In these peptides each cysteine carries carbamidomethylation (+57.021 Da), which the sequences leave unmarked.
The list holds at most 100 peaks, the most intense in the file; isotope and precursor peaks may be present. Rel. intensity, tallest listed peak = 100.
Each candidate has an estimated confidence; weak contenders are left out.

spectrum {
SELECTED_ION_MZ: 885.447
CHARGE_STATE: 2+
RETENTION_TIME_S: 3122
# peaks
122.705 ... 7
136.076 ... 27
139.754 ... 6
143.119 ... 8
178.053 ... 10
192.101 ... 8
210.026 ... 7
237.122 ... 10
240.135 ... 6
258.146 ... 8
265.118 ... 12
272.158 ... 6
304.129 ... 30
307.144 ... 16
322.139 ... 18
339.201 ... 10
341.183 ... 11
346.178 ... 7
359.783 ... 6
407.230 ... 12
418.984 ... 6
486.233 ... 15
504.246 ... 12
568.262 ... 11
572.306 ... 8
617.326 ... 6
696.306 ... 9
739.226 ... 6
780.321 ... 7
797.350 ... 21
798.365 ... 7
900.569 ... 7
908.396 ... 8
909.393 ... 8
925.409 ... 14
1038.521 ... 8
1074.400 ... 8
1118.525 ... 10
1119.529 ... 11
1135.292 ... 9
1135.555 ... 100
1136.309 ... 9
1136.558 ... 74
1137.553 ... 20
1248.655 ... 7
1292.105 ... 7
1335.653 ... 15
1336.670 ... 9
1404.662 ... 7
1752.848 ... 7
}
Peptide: YTGLSLPIQTQNFCK
Confidence: 99%
PTMs: only the fixed ones; Monoisotopic mass: 1768.8818 Da; Share of listed intensity explained: 72%; Backbone bonds with an ion: 11 of 14; Measured neutral mass: 1768.879 Da; Residues whose order the peaks leave open: Y1-T2, N12-F13, C14-K15
Interpreted peaks: 1135.56 -> y9; 1136.56 -> y9 M+1; 304.13 -> b3-18; 136.08 -> imm Y; 797.35 -> y6; 1137.55 -> y9 M+2; 322.14 -> b3; 307.14 -> y2; 1335.65 -> y11; 925.41 -> y7; 504.25 -> b5-18; 265.12 -> b2; 568.26 -> y4; 1119.53 -> y9-17 M+1; 237.12 -> a2; 339.20 -> int(PIQ); 1118.53 -> y9-17; 696.31 -> y5; 258.15 -> int(GLS); 909.39 -> y7-17 M+1; 908.40 -> y7-17; 1038.52 -> y8; 780.32 -> y6-17; 1248.66 -> y10; 272.16 -> int(TGL); 617.33 -> b6-18; 240.14 -> int(GLS-18)

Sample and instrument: Proteolytic enzyme: trypsin. Precursors were fragmented using HCD; instrument: Q Exactive.